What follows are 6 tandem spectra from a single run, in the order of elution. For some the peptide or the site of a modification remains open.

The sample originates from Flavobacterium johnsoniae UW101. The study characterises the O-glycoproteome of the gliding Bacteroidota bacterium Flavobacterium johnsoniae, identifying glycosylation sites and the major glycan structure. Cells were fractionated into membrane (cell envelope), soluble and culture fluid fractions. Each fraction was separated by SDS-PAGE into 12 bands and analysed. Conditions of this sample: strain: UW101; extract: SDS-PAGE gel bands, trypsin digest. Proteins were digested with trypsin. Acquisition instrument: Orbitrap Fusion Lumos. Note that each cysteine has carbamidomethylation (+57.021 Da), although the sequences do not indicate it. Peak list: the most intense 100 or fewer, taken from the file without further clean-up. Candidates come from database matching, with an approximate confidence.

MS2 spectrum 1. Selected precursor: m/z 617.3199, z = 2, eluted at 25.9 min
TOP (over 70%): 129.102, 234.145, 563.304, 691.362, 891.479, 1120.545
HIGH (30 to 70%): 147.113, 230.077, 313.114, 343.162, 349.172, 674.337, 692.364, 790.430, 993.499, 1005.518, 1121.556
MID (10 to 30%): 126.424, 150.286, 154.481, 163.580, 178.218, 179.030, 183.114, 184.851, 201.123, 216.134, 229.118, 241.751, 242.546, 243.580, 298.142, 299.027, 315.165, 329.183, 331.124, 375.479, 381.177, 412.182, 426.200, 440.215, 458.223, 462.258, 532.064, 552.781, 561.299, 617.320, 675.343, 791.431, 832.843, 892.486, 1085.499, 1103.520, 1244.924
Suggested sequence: LN(+0.98)NTVQTIDSK
Match probability: 0.99
Also possible: none close
Peak identities: 129.102 is y1-H2O+, 147.113 is y1+, 201.123 is a2+, 216.134 is y2-H2O+, 229.118 is b2+, 230.077 is N(+0.98)N internal, 234.145 is y2+, 313.114 is N(+0.98)NT-H2O internal, 315.165 is a3+, 329.183 is TVQ internal, 331.124 is N(+0.98)NT internal, 343.162 is b3+, 349.172 is y3+, 426.200 is b4-H2O+, 458.223 is QTID internal, 462.258 is y4+, 563.304 is y5+, 617.320 is parent++, 674.337 is y6-NH3+, 675.343 is y6-NH3+ M+1, 691.362 is y6+, 692.364 is y6+ M+1, 790.430 is y7+, 791.431 is y7+ M+1, 891.479 is y8+, 892.486 is y8+ M+1, 1005.518 is y9+, 1103.520 is y10-NH3+, 1120.545 is y10+, 1121.556 is y10+ M+1

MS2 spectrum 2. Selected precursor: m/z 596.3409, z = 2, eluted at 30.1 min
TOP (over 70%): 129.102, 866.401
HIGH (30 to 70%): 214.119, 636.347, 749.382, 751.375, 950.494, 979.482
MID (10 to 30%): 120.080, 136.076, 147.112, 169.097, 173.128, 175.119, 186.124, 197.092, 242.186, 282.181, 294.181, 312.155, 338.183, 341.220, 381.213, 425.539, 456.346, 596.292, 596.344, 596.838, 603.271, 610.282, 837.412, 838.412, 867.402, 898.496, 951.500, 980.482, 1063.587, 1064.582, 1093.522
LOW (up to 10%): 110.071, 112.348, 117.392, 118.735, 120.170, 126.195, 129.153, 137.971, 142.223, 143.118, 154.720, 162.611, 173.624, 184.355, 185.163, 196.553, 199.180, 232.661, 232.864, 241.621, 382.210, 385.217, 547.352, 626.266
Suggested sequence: KLINLNN(+0.98)SFK
Match probability: 0.55
Also possible: KLINLN(+0.98)NSFK [0.40]
The peaks do not settle the modification site.
Peak identities for the first candidate: 120.080 is Imm-F, 129.102 is y1-H2O+, 147.112 is y1+, 242.186 is b2+, 294.181 is y2+, 341.220 is LIN internal, 381.213 is y3+, 596.344 is parent++, 610.282 is y5+, 837.412 is y7+, 838.412 is y7+ M+1, 898.496 is b8+, 950.494 is y8+, 951.500 is y8+ M+1, 1063.587 is y9+, 1064.582 is y9+ M+1

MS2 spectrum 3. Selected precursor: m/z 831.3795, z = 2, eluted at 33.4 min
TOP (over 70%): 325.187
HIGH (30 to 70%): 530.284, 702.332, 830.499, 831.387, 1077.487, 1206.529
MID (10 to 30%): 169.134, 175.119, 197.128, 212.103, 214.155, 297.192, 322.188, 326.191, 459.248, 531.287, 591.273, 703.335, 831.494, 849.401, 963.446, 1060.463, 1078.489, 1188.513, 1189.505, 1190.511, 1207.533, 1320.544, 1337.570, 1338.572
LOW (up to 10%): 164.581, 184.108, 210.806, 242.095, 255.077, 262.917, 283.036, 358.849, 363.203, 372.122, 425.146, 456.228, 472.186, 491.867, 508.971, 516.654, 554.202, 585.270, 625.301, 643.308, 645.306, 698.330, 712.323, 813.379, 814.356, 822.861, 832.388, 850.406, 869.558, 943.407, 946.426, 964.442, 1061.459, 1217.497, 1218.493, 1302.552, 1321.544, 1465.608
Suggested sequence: (+26.02)-IGQMENNFGDAHFR
Match probability: 0.90
Also possible: none close
Peak identities: 169.134 is a2+, 175.119 is y1+, 197.128 is b2+, 297.192 is a3+, 322.188 is y2+, 325.187 is b3+, 326.191 is b3+ M+1, 456.228 is b4+, 459.248 is y3+, 530.284 is y4+, 531.287 is y4+ M+1, 585.270 is b5+, 645.306 is y5+, 702.332 is y6+, 703.335 is y6+ M+1, 822.861 is parent-NH3++, 849.401 is y7+, 850.406 is y7+ M+1, 943.407 is b8-NH3+, 963.446 is y8+, 964.442 is y8+ M+1, 1060.463 is y9-NH3+, 1061.459 is y9-NH3+ M+1, 1077.487 is y9+, 1078.489 is y9+ M+1, 1188.513 is y10-H2O+, 1189.505 is y10-NH3+, 1190.511 is y10-NH3+ M+1, 1206.529 is y10+, 1207.533 is y10+ M+1, 1320.544 is y11-NH3+, 1321.544 is y11-NH3+ M+1, 1337.570 is y11+, 1338.572 is y11+ M+1

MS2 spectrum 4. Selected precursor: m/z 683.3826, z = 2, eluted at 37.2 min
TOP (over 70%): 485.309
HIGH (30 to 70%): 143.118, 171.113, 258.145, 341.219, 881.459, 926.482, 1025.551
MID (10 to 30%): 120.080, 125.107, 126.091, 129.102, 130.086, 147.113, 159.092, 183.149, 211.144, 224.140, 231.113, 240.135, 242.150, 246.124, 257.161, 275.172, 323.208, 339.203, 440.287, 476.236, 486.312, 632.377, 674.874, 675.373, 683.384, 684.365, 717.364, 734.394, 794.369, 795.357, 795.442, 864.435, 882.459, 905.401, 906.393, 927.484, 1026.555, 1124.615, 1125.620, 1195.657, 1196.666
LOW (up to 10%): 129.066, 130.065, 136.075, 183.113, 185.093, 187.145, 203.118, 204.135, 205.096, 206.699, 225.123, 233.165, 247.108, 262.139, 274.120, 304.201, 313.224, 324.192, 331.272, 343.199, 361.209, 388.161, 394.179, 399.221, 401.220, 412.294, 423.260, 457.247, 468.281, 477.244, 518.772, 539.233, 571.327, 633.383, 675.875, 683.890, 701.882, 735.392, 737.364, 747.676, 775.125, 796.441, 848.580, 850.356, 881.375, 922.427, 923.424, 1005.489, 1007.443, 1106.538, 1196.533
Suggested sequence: (+42.01)-KAVVMYFPIQK
Match probability: 0.90
Also possible: none close
Peak identities: 120.080 is Imm-F, 129.102 is y1-H2O+, 130.086 is y1-NH3+, 136.075 is Imm-Y, 143.118 is a1+, 147.113 is y1+, 171.113 is b1+, 183.149 is PI-CO internal, 211.144 is PI internal, 224.140 is b2-H2O+, 225.123 is b2-NH3+, 242.150 is b2+, 257.161 is y2-H2O+, 258.145 is y2-NH3+, 275.172 is y2+, 313.224 is a3+, 323.208 is b3-H2O+, 324.192 is b3-NH3+, 339.203 is PIQ internal, 341.219 is b3+, 394.179 is VMY internal, 401.220 is AVVM internal, 412.294 is a4+, 423.260 is b4-NH3+, 440.287 is b4+, 468.281 is y4-NH3+, 485.309 is y4+, 486.312 is y4+ M+1, 539.233 is MYFP internal, 571.327 is b5+, 632.377 is y5+, 633.383 is y5+ M+1, 674.874 is parent-NH3++, 675.373 is parent-NH3++ M+1, 675.875 is parent-NH3++ M+2, 683.384 is parent++, 683.890 is parent++ M+1, 717.364 is b6-NH3+, 734.394 is b6+, 735.392 is b6+ M+1, 795.442 is y6+, 796.441 is y6+ M+1, 864.435 is b7-NH3+, 881.459 is b7+, 882.459 is b7+ M+1, 926.482 is y7+, 927.484 is y7+ M+1, 1025.551 is y8+, 1026.555 is y8+ M+1, 1124.615 is y9+, 1125.620 is y9+ M+1, 1195.657 is y10+, 1196.666 is y10+ M+1

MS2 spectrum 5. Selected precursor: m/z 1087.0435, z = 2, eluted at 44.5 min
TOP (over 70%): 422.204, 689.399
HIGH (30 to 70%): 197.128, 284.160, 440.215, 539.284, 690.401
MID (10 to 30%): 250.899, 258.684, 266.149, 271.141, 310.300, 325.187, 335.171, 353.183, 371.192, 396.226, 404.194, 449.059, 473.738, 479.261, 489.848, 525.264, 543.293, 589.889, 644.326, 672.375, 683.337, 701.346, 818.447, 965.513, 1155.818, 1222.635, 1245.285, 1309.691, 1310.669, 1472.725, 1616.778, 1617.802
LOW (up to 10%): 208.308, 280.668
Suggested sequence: (+26.02)-LGSSSVSGYSGTVFEPINAFK
Match probability: 0.90
Also possible: none close
Peak identities: 197.128 is b2+, 266.149 is b3-H2O+, 284.160 is b3+, 325.187 is PIN internal, 353.183 is b4-H2O+, 371.192 is b4+, 396.226 is PINA internal, 440.215 is b5-H2O+, 479.261 is y4+, 539.284 is b6-H2O+, 543.293 is PINAF internal, 644.326 is b7+, 672.375 is y6-NH3+, 683.337 is b8-H2O+, 689.399 is y6+, 690.401 is y6+ M+1, 701.346 is b8+, 818.447 is y7+, 965.513 is y8+, 1222.635 is y11+, 1309.691 is y12+, 1472.725 is y13+, 1616.778 is y15+

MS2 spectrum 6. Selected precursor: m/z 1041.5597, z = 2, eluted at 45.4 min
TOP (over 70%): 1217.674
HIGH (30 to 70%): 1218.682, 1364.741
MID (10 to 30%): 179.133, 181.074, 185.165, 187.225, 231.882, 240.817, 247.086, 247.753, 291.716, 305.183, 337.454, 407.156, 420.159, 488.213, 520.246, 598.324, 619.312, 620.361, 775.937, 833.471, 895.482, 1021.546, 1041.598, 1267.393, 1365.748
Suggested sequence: VLGSFDVFPVTSGGVTTLTGK
Match probability: 0.90
Also possible: none close
Peak identities: 185.165 is a2+, 305.183 is y3+, 407.156 is GSFD internal, 619.312 is b6+, 620.361 is y6+, 833.471 is y9+, 1021.546 is y11+, 1217.674 is y13+, 1218.682 is y13+ M+1, 1364.741 is y14+, 1365.748 is y14+ M+1